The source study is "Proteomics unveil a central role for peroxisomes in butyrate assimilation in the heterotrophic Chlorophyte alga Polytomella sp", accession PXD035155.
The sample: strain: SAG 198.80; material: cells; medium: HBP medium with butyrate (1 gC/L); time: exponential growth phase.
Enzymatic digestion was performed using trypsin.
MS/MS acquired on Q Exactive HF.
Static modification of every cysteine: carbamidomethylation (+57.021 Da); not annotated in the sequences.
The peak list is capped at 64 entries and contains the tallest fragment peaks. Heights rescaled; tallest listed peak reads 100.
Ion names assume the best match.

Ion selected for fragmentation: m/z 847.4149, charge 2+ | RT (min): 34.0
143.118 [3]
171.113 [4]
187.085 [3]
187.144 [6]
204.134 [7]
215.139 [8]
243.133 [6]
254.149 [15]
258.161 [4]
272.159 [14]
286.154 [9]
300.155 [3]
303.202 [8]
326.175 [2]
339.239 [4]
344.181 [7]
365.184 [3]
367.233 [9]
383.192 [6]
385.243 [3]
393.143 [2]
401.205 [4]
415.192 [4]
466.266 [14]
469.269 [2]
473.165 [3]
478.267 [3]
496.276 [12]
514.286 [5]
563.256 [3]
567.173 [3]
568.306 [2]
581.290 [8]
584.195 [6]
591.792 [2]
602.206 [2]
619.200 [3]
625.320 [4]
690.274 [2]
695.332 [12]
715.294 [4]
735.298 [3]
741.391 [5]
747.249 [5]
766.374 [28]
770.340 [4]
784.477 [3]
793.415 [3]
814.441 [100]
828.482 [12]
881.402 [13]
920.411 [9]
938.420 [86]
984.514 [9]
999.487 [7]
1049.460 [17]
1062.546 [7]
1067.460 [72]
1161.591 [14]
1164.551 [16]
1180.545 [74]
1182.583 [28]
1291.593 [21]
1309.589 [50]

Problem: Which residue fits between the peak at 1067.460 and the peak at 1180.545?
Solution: gap=113.085; residue=leucine or isoleucine (L/I); residue mass=113.084

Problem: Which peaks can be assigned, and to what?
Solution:
204.134,y(2)
303.202,y(3)
466.266,y(4)
581.290,y(5)
695.332,y(6)
766.374,y(7)
881.402,y(8)
938.420,y(9)
1067.460,y(10)
1180.545,y(11)
1309.589,y(12)
171.113,b(2)
272.159,b(3)
385.243,b(4)
514.286,b(5)
920.411,y(9)-H2O
1049.460,y(10)-H2O
254.149,b(3)-H2O
367.233,b(4)-H2O
496.276,b(5)-H2O
143.118,a(2)
187.144,internal-IT-CO
215.139,internal-IT
243.133,internal-IE
300.155,internal-LEG
344.181,internal-TIE
393.143,internal-NDY

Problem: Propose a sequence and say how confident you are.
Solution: GITIELEGDANDYVGK (prob. 99%)

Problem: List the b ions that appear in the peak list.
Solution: b2, b3, b4 and b5.

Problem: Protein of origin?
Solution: Glutamine amidotransferase type-2 domain-containing protein (PPAR00522_LOCUS19650, A0A7S0VRE8, Polytomella parva), residues 1430 to 1445; number of other genes with the same peptide: 2.